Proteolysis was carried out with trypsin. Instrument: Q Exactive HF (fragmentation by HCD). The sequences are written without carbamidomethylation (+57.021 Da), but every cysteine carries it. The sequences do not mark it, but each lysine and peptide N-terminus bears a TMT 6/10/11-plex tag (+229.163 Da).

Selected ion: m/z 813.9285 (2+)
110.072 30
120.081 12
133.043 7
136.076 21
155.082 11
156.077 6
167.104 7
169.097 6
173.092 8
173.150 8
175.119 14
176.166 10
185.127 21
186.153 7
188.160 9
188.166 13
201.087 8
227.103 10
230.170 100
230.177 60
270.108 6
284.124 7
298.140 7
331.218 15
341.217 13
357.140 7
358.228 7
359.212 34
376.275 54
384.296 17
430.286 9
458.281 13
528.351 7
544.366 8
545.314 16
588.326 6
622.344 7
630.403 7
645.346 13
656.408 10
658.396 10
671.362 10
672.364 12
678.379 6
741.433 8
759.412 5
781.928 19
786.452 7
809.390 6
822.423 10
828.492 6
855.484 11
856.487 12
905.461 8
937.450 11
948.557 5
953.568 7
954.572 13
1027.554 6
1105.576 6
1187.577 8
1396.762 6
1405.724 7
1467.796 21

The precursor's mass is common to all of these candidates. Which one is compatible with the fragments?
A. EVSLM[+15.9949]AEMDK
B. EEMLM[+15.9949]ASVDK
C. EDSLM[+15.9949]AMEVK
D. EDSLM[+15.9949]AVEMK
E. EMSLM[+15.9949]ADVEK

(A)
Matches (b and y ions) = 7 for A, 2 for B, 2 for C, 2 for D and 2 for E.

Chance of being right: 99%
Ions assigned: 230.17 (whole tag); 331.22 (a1); 359.21 (b1); 376.28 (y1); 430.29 (a2); 458.28 (b2); 545.31 (b3); 622.34 (y3); 630.40 (a4); 658.40 (b4); 741.43 (b5-64); 781.93 (parent-64^2); 822.42 (y5); 905.46 (y6-64); 1105.58 (y8-64); 1187.58 (b9-64)